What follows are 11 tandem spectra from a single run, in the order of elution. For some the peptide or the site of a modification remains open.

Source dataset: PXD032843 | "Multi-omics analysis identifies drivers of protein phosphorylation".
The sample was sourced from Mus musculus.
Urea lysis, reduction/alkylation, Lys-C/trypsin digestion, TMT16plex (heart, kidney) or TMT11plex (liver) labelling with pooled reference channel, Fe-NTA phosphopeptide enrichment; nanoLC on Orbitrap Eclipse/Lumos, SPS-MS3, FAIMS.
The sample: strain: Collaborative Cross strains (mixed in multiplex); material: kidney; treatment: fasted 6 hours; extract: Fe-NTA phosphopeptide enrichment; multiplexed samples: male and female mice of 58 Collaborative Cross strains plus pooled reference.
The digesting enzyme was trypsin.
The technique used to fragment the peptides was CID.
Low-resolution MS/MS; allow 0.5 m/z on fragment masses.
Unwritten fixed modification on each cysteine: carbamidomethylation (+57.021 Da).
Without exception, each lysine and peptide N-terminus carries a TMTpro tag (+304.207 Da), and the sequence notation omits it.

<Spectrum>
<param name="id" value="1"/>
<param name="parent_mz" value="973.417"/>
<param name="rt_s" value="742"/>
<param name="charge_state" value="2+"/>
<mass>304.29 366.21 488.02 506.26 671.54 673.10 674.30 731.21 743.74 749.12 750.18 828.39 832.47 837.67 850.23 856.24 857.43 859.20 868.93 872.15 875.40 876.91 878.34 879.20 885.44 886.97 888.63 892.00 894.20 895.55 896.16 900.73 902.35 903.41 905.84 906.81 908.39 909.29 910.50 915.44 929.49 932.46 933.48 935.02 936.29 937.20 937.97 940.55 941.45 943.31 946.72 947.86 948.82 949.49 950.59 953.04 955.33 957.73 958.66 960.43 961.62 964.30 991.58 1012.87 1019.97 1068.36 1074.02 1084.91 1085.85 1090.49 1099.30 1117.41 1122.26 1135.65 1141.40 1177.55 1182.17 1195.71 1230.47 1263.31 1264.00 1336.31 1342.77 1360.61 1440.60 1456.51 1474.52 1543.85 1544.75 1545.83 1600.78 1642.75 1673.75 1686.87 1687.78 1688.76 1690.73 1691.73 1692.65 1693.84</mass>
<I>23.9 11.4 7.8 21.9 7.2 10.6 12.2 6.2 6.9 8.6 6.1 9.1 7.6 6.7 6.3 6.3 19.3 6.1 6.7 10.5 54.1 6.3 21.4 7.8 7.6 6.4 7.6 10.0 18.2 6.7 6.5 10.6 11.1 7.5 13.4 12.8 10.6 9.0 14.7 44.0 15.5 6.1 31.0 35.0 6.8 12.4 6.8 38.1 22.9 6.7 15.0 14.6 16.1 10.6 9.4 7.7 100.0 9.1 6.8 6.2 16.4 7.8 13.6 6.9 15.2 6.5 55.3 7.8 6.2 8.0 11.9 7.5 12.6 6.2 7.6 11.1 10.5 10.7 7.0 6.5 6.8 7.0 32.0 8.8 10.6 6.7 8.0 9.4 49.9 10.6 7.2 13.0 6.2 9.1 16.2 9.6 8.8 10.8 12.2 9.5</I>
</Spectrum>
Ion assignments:
y2: 304.29
y4: 506.26
y6: 749.12
y7: 878.34
y8: 991.58
y9: 1090.49
y10: 1177.55
y12: 1474.52
b4: 856.24
b5: 955.33
b6: 1068.36
b9: 1440.60
b11: 1642.75
y6-18: 731.21
y12-18: 1456.51
b3-98: 671.54
b5-98: 857.43
b9-98: 1342.77
b11-98: 1544.75
b12-98: 1673.75
a4: 828.39
y7 M+1: 879.20
b11-98 M+1: 1545.83
Candidate: S[Phospho]CHSVLEQDSDER, favoured / SCHS[Phospho]VLEQDSDER, outside chance
Too few site-determining ions to place the modification firmly.

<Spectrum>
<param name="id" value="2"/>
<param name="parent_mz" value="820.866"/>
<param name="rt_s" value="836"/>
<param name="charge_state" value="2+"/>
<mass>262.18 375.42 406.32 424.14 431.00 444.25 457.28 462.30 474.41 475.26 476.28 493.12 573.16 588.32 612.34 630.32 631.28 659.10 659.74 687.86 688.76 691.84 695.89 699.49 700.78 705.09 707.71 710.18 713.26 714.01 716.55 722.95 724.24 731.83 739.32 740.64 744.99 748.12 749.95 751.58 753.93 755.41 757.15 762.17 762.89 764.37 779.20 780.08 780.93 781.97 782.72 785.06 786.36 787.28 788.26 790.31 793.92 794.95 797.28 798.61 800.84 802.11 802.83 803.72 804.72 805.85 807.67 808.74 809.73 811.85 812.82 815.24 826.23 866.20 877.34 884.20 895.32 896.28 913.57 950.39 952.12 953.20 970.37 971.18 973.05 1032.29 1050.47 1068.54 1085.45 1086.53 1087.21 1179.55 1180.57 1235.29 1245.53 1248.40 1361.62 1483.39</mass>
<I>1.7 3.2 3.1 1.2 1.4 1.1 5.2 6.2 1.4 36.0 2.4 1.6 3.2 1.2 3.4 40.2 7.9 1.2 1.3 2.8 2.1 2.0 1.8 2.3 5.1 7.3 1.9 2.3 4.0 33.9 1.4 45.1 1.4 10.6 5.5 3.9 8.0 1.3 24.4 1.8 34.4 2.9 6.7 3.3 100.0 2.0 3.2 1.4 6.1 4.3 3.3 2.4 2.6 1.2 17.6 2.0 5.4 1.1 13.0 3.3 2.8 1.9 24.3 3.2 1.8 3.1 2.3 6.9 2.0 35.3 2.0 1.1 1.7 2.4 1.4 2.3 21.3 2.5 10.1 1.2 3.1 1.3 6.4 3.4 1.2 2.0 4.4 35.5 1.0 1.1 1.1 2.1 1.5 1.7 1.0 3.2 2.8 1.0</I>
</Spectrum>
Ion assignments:
y4: 462.30
y6: 630.32
y7: 797.28
y10: 1068.54
b1: 406.32
b2: 573.16
b4: 757.15
b8: 1179.55
y6-18: 612.34
y7-98: 699.49
y7-18: 779.20
y8-98: 786.36
y8-18: 866.20
y10-98: 970.37
y10-18: 1050.47
b2-98: 475.26
b4-18: 739.32
b6-98: 913.57
b9-18: 1248.40
b10-18: 1361.62
p-18(2+): 811.85
b2-98 M+1: 476.28
y6 M+1: 631.28
y7-18 M+1: 780.08
y8-98 M+1: 787.28
y10-98 M+1: 971.18
b8 M+1: 1180.57
Candidate: TS[Phospho]PSSS[Phospho]PASLSR, probable

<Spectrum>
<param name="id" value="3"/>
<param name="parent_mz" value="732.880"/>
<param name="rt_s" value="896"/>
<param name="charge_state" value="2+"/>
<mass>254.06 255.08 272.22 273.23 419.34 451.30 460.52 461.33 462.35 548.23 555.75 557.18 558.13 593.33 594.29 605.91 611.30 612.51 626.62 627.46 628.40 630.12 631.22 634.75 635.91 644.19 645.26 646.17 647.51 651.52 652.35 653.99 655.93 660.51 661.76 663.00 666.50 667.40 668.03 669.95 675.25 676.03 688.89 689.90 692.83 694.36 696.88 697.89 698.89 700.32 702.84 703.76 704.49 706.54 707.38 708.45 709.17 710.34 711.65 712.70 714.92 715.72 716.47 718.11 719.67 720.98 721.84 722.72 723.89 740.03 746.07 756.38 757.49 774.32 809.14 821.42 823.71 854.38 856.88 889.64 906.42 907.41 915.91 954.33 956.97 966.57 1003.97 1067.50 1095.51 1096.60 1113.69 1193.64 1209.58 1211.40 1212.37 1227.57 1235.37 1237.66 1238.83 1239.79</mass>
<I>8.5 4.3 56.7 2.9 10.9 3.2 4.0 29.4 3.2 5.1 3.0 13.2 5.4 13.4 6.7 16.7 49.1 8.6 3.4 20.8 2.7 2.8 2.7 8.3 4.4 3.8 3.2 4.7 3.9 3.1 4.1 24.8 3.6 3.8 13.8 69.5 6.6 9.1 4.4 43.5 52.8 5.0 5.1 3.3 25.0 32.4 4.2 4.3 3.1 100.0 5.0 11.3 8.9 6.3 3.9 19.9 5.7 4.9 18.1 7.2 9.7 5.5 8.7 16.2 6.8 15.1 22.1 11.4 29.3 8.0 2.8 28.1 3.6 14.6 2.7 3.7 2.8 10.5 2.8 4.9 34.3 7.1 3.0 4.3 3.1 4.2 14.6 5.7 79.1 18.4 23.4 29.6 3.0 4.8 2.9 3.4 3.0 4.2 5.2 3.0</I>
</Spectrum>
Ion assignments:
y2: 272.22
y5: 611.30
b1: 461.33
b4: 854.38
b7: 1193.64
y5-18: 593.33
y8-98: 906.42
b3-98: 627.46
b3-17: 708.45
b4-98: 756.38
b6-98: 966.57
b7-98: 1095.51
p-18(2+): 723.89
b1 M+1: 462.35
b3-98 M+1: 628.40
b4-98 M+1: 757.49
b7-98 M+1: 1096.60
Candidate: RPS[Phospho]EPLEPR, secure

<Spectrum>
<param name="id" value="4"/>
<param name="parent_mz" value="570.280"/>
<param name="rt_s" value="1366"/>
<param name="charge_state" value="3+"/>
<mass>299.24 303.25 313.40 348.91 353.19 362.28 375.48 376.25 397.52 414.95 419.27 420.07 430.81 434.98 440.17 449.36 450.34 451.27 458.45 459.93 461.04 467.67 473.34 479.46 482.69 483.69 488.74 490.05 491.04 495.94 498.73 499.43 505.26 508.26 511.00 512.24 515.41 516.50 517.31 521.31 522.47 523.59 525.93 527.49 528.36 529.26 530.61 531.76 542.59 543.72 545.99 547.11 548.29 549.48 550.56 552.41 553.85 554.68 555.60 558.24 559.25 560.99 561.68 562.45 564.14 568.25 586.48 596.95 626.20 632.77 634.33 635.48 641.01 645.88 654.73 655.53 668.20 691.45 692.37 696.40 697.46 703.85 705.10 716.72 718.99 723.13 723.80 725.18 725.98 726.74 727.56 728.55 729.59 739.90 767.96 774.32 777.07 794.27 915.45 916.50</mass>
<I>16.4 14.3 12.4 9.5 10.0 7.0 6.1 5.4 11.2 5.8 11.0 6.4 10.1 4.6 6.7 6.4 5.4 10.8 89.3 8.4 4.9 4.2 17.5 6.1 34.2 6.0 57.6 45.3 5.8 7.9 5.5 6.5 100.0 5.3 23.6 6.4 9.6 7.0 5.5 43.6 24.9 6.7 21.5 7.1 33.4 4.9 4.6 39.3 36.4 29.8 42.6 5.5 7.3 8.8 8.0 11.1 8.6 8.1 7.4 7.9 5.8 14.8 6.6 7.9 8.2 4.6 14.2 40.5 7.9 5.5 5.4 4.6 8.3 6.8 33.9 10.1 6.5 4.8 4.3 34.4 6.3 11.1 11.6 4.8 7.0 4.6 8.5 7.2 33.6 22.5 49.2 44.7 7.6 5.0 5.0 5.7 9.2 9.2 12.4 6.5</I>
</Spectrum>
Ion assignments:
y2: 303.25
y3: 440.17
y4: 568.25
y7: 915.45
y7(2+): 458.45
y9(2+): 542.59
b1: 362.28
b5: 794.27
b10(2+): 703.85
b3-98: 528.36
b5-98: 696.40
b6-98(2+): 397.52
b9-98(2+): 586.48
b10-98(2+): 654.73
b3-98 M+1: 529.26
b5-98 M+1: 697.46
y7 M+1: 916.50
Candidate: GPS[Phospho]PAPLHQHHF, secure

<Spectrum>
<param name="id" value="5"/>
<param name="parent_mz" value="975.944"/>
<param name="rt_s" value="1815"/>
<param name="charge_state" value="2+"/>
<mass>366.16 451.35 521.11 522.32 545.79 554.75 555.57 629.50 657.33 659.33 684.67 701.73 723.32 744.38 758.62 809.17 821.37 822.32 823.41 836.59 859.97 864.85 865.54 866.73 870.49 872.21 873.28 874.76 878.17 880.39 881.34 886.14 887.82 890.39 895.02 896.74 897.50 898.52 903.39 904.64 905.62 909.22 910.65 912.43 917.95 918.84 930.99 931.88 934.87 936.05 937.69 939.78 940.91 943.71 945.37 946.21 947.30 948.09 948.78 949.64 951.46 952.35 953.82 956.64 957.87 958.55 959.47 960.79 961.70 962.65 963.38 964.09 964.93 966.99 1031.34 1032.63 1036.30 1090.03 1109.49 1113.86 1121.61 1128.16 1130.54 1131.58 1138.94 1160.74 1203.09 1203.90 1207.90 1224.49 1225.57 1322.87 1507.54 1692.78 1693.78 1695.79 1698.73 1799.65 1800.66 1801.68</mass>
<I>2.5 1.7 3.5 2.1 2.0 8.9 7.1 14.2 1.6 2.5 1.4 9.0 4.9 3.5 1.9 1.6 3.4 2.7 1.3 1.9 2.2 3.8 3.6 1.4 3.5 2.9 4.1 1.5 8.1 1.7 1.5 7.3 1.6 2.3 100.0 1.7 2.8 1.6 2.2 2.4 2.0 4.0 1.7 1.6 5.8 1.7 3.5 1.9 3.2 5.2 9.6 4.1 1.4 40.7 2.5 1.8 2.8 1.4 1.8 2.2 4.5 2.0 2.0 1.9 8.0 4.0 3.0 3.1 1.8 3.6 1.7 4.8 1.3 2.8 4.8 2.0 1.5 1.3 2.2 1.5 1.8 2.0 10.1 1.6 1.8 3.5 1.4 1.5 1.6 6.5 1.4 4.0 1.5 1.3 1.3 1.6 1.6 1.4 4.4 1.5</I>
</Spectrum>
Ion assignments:
y5: 629.50
y6: 744.38
y7: 873.28
y9: 1031.34
y10: 1130.54
b4: 821.37
b2-18: 521.11
b4-98: 723.32
b6-98: 909.22
b8-98: 1109.49
b9-98: 1224.49
p-18(2+): 966.99
y10 M+1: 1131.58
b9-98 M+1: 1225.57
Candidate: SM[Oxidation]S[Phospho]DVSAEDVQNLR, uncertain / S[Phospho]M[Oxidation]SDVSAEDVQNLR, uncertain
Too few site-determining ions to place the modification firmly.

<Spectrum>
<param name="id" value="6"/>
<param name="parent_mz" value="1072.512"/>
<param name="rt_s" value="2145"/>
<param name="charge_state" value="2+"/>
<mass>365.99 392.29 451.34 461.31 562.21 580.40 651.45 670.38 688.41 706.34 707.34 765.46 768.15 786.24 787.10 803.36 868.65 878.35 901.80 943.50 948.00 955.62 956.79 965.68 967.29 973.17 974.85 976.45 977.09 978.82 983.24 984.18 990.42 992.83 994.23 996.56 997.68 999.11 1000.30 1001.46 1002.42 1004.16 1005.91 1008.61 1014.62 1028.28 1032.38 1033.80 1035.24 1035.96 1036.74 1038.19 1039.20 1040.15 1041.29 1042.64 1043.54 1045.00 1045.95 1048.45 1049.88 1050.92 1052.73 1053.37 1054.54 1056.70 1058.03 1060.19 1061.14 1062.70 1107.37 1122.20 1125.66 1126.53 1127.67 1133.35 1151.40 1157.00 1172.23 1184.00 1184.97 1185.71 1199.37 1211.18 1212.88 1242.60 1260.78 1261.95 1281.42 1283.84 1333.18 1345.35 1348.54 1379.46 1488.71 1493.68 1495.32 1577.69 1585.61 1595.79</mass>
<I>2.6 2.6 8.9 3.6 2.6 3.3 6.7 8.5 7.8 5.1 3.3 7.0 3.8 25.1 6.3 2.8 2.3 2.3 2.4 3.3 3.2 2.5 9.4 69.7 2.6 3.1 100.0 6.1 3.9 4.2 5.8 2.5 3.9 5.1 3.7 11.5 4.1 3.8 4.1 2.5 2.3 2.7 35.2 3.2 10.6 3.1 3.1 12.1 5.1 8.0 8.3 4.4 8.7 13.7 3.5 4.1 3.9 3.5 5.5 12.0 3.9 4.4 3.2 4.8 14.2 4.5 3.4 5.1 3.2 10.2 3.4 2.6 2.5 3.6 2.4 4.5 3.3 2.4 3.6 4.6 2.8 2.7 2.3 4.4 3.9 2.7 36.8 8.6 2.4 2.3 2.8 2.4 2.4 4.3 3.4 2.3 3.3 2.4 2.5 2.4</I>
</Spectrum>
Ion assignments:
y1: 451.34
y2: 580.40
y3: 651.45
y4: 765.46
b1: 392.29
b10: 1379.46
b11: 1493.68
y7-17: 1125.66
y9-98: 1242.60
b2-98: 461.31
b5-98: 706.34
b5-18: 786.24
b6-98: 803.36
b8-18: 1151.40
b13-98: 1595.79
b5-18 M+1: 787.10
Candidate: SS[Phospho]TGSPTS[Phospho]PINAEK, outside chance / SS[Phospho]TGS[Phospho]PTSPINAEK, outside chance / SST[Phospho]GSPTS[Phospho]PINAEK, outside chance / SS[Phospho]TGSPT[Phospho]SPINAEK, outside chance
Too few site-determining ions to place the modification firmly.

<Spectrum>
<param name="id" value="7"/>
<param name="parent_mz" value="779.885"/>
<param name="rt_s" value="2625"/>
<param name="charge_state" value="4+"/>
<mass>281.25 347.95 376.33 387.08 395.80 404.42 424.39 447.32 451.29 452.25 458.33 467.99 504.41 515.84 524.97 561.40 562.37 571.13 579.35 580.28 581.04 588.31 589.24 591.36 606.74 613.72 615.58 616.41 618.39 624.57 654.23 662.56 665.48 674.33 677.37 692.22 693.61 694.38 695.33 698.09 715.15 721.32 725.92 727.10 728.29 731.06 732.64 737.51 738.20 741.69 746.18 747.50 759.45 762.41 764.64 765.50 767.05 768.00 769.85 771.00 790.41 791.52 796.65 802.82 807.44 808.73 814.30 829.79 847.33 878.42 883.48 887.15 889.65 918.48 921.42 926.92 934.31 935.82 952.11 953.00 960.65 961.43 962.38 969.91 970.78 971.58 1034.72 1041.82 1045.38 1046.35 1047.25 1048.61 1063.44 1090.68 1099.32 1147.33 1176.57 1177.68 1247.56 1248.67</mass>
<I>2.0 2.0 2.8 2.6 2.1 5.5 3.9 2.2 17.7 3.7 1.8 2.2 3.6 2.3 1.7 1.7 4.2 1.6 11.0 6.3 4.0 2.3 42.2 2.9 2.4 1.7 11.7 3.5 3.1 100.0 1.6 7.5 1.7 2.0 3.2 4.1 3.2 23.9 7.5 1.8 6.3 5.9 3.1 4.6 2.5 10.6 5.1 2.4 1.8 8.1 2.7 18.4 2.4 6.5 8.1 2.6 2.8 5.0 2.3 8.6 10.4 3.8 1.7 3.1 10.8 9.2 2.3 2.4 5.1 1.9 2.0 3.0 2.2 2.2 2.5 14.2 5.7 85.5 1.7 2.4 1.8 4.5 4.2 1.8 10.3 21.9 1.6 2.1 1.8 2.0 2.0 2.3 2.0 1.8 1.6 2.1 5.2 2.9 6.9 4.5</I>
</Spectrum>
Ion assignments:
y1: 451.29
y2: 579.35
y3: 694.38
y4: 807.44
y14(2+): 935.82
y15(2+): 970.78
b1: 376.33
b2: 447.32
b4: 591.36
b6: 790.41
b9: 1048.61
b10: 1176.57
b11: 1247.56
b11(2+): 624.57
y2-17: 562.37
y3-17: 677.37
b14-98(2+): 764.64
y14-17(2+) or y14-18(2+): 926.92
y1 M+1: 452.25
y3 M+1: 695.33
b6 M+1: 791.52
b10 M+1: 1177.68
b11 M+1: 1248.67
Candidate: AAGSAQGSNQAPNS[Phospho]PSEGNSLLDQK, probable / AAGSAQGSNQAPNSPS[Phospho]EGNSLLDQK, outside chance
Too few site-determining ions to place the modification firmly.

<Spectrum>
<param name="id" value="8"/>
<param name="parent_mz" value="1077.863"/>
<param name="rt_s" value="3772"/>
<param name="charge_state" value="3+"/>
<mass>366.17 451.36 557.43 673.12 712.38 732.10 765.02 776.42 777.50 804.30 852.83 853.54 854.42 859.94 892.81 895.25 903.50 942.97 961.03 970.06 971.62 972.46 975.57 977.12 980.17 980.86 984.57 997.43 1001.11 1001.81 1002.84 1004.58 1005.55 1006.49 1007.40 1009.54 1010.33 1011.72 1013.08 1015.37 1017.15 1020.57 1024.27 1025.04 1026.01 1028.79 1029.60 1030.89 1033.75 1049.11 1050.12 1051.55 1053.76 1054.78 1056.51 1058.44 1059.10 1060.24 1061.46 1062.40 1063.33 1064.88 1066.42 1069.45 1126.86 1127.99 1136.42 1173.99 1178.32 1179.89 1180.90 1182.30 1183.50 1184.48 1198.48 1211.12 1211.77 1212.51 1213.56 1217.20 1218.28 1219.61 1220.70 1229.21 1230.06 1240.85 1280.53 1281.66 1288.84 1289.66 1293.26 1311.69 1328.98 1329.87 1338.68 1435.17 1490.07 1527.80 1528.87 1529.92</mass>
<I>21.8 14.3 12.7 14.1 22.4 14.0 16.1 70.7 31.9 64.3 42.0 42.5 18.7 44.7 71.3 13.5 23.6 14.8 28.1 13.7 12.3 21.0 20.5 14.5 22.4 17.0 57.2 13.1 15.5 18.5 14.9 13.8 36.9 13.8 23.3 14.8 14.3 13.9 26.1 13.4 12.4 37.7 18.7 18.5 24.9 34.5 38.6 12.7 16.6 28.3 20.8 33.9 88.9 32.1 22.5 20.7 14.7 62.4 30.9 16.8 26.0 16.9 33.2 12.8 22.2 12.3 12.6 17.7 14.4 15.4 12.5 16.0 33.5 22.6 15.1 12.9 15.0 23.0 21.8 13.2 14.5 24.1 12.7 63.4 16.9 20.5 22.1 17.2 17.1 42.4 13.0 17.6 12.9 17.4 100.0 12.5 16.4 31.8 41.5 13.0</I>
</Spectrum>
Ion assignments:
y1: 451.36
y3: 712.38
y7: 1136.42
y12(2+): 852.83
y13(2+): 903.50
y14(2+): 961.03
b4: 776.42
b7: 1069.45
b9: 1311.69
b11: 1527.80
b19(2+): 1211.12
b7-18: 1051.55
y19-98(2+) or y18(2+): 1179.89
b4 M+1: 777.50
Candidate: TQNQPPVLEDTPDNIETGS[Phospho]VCTK, uncertain / TQNQPPVLEDTPDNIET[Phospho]GSVCTK, outside chance / TQNQPPVLEDT[Phospho]PDNIETGSVCTK, outside chance
Too few site-determining ions to place the modification firmly.

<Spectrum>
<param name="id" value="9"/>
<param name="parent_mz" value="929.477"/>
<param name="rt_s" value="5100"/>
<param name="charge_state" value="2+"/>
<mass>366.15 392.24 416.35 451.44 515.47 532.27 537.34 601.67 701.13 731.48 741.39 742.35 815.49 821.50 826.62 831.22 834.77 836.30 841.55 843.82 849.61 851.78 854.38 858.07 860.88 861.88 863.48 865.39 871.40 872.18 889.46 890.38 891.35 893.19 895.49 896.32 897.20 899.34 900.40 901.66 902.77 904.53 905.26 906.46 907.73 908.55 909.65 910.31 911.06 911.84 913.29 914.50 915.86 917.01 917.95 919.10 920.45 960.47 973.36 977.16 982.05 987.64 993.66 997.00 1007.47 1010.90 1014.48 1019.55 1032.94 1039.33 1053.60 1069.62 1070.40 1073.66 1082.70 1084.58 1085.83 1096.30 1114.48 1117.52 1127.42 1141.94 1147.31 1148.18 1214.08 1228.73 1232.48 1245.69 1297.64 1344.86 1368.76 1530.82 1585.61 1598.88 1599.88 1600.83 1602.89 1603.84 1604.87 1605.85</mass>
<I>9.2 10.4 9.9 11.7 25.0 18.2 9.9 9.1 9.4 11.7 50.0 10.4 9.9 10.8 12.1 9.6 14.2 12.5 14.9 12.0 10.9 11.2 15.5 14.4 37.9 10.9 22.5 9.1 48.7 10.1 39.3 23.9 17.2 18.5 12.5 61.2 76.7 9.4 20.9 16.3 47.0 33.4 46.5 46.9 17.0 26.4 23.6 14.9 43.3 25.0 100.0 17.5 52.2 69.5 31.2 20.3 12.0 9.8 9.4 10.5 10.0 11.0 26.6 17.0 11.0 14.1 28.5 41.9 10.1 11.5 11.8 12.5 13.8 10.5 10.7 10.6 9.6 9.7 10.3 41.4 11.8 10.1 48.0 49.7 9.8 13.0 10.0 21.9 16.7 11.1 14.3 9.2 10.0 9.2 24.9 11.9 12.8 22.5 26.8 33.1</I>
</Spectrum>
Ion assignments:
y4: 416.35
y5: 515.47
y7: 741.39
y8: 854.38
y9: 1014.48
y10: 1127.42
y11: 1228.73
b1: 392.24
b4: 731.48
b7: 1117.52
y12-98: 1297.64
y13-98: 1368.76
b3-98: 532.27
b6-98: 906.46
b7-98: 1019.55
b9-98: 1245.69
p-18(2+): 920.45
y7 M+1: 742.35
Candidate: SAS[Phospho]TLCLPEVGLAR, probable

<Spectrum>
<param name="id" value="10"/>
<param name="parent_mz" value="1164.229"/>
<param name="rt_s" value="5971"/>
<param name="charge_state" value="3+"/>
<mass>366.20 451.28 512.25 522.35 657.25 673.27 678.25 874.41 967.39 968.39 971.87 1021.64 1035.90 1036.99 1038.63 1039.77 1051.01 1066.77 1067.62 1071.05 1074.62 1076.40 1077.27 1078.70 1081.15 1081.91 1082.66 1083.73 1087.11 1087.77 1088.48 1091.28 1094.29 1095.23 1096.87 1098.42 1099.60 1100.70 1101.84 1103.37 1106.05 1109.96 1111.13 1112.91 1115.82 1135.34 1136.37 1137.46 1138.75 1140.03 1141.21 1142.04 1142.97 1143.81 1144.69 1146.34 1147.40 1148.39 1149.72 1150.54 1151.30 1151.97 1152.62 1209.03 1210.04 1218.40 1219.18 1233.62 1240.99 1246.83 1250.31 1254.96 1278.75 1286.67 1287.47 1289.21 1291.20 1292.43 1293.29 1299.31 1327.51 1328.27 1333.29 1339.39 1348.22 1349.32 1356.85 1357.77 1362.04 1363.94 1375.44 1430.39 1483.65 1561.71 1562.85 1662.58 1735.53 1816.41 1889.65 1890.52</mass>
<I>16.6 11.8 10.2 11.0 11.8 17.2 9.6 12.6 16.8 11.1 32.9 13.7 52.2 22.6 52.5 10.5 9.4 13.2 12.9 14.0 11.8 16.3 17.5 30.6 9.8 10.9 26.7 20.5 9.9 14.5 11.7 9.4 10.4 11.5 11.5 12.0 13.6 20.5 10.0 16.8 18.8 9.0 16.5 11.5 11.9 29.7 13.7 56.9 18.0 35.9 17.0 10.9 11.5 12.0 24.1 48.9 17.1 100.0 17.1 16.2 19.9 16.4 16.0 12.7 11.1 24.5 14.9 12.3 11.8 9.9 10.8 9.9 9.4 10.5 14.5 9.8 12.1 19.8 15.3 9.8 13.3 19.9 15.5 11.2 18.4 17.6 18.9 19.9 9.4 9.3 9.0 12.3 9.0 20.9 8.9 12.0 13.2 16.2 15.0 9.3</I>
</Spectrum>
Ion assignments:
y1: 451.28
y2: 522.35
y6: 967.39
y7: 1038.63
b7: 1103.37
b11: 1561.71
b17(2+): 1076.40
b23(2+): 1363.94
b18-18(2+): 1111.13
y7 M+1: 1039.77
b11 M+1: 1562.85
Candidate: LGS[Phospho]LNFSTEDLSSEADTSTIADSQDAK, outside chance / LGSLNFS[Phospho]TEDLSSEADTSTIADSQDAK, outside chance / LGSLNFST[Phospho]EDLSSEADTSTIADSQDAK, outside chance / LGSLNFSTEDLS[Phospho]SEADTSTIADSQDAK, outside chance
Too few site-determining ions to place the modification firmly.

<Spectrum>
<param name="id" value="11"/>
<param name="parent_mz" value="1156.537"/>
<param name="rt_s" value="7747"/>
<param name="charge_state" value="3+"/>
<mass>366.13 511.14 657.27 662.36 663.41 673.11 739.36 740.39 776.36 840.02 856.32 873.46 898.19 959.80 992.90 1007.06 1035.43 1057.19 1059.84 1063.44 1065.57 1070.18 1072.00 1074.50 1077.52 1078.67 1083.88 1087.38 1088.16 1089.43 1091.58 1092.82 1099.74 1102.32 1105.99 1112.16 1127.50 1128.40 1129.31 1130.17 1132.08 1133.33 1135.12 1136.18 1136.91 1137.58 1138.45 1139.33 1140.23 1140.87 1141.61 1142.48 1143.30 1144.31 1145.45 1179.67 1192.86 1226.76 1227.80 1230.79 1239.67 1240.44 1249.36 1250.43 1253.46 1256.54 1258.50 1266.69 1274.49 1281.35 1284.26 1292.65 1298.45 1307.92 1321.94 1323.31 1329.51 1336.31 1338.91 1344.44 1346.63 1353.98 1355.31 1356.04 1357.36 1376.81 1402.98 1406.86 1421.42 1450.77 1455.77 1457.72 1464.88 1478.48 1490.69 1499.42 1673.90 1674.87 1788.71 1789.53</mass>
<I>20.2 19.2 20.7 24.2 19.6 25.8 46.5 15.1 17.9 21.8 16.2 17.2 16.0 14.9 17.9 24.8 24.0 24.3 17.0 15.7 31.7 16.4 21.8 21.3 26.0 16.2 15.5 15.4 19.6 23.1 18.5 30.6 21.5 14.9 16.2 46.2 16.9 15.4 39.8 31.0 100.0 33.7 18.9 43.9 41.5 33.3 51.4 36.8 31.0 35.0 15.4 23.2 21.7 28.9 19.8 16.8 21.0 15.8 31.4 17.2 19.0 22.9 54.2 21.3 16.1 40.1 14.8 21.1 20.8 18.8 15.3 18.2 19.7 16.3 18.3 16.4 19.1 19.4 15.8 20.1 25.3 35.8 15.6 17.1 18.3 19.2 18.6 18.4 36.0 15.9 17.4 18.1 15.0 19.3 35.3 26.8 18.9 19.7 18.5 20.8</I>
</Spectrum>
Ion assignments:
y17(2+): 898.19
b4: 739.36
b8: 1227.80
b9: 1298.45
b12: 1673.90
b13: 1788.71
b15(2+): 1007.06
b16(2+): 1035.43
b17(2+): 1092.82
b19(2+): 1192.86
b20(2+): 1249.36
b21(2+): 1292.65
b22(2+): 1336.31
b24(2+): 1421.42
b25(2+): 1464.88
y9-98: 873.46
y21-98(2+): 1072.00
b26-98(2+): 1499.42
y14 or b25-18(2+): 1455.77
b12 M+1: 1674.87
b13 M+1: 1789.53
Candidate: SSLFPFEDAFLDDSHGDQALSSGLSS[Phospho]PTR, favoured / SSLFPFEDAFLDDSHGDQALSSGLS[Phospho]SPTR, outside chance / SSLFPFEDAFLDDSHGDQALSSGLSSPT[Phospho]R, outside chance
Too few site-determining ions to place the modification firmly.